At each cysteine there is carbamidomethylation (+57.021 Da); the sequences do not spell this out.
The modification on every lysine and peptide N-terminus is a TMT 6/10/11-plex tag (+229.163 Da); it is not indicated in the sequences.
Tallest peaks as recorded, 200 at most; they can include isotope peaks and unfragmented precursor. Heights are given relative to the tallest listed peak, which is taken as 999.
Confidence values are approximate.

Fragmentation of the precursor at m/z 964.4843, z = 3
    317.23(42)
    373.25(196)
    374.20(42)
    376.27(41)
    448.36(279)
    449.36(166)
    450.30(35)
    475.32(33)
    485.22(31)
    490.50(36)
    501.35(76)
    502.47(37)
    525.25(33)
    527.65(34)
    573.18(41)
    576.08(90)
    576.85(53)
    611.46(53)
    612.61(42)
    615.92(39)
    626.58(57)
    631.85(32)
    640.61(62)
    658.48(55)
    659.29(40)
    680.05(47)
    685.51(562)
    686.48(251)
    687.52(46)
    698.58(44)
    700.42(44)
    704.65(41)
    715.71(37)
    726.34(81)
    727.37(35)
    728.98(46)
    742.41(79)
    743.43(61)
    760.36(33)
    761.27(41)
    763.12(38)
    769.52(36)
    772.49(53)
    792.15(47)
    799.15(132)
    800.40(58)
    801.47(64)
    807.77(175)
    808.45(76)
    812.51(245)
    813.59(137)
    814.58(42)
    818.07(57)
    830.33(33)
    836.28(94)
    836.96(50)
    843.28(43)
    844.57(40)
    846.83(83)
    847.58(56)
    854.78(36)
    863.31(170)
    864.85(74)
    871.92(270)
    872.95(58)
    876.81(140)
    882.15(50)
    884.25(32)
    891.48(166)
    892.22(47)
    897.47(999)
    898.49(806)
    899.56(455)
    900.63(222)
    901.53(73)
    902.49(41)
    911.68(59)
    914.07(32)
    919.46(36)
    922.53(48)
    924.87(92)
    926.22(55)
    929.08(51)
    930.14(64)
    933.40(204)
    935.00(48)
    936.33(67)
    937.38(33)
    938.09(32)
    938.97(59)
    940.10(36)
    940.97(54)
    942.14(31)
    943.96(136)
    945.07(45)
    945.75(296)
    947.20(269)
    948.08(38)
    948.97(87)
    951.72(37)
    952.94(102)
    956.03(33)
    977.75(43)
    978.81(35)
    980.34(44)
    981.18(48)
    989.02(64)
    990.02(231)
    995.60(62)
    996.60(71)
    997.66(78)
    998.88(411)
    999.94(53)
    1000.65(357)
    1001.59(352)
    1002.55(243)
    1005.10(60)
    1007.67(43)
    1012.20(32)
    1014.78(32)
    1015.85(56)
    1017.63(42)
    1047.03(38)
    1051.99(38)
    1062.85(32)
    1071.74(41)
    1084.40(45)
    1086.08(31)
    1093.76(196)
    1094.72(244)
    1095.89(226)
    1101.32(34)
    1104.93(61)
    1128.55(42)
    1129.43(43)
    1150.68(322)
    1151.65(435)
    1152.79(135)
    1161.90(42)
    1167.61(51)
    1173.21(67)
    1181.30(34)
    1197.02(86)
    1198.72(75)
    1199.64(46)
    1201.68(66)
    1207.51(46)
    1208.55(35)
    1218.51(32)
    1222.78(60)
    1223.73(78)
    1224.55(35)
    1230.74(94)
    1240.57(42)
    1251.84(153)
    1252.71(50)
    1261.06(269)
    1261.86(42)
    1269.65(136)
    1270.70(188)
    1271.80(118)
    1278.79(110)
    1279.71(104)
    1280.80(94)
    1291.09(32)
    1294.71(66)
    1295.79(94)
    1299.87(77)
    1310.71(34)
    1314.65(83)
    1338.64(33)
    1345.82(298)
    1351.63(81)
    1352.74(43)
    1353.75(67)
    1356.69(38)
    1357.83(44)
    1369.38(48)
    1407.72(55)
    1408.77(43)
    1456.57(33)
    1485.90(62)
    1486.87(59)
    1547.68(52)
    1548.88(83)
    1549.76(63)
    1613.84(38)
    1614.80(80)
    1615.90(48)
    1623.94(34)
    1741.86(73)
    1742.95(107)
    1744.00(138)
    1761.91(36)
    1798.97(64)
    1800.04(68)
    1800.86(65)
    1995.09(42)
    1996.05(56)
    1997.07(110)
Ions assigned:
ion	m/z
y3 +PTR	373.25
y4 +Q	501.35
y6 +PS	685.51
y7 +D	800.40
y8 +P	897.47
y9 +V	996.60
y10 +P	1093.76
y11 +G	1150.68
y11^2+	576.08
y13 +GA	1278.79
y14 +E	1407.72
b1 +S	317.23
b2 +M	448.36
b6	812.51
b8 +ST	1000.65
b10 +PT	1198.72
b11 +A	1269.65
b12 +S	1356.69
b14 +QE	1613.84
b14^2+	807.77
b15^2+ +G	836.28
b16 +A	1741.86
b16^2+	871.92
b17 +G	1798.97
b18^2+ +P	948.97
b19 +V	1995.09
y3 M+1	374.20
y6 M+1	686.48
b6 M+1	813.59
b10 M+1	1199.64
y13 M+1	1279.71
y14 M+1	1408.77
b17 M+1	1800.04
b19 M+1	1996.05
Peptide call: SMPPGLSTPTASQEGAGPVPDPSQPTR (confidence 0.99)
Chemical formula: C120[13C]4H200N33[15N]O43S
Precursor mass error: -0.8 ppm
Cleavages seen: 18 of 26
Source protein: [F-actin]-monooxygenase MICAL1 (MICAL1, Q8TDZ2)
Protein's organism: Homo sapiens
Peptide ends: one end was not made by the enzyme
Order not shown by the fragments: P3-L6, S7-T8, P9-T10, P22-S23, P25-R27

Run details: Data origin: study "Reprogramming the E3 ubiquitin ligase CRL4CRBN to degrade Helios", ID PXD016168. The specimen is from Homo sapiens. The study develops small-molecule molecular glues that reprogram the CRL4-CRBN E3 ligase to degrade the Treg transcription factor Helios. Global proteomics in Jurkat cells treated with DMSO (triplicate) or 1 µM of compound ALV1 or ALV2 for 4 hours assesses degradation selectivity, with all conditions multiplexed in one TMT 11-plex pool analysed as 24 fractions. Recorded for this sample: run type: fraction series; strain: Jurkat; material: cells; health: T-cell acute lymphoblastic leukemia cell line; time: 4 hours; tmt channels: vehicle (DMSO) x3, ALV1 1 µM, ALV2 1 µM; fraction: 16. Proteins were digested with trypsin. Which instrument and fragmentation? Orbitrap Fusion Lumos and CID. Fragment m/z values are accurate only to about 0.5.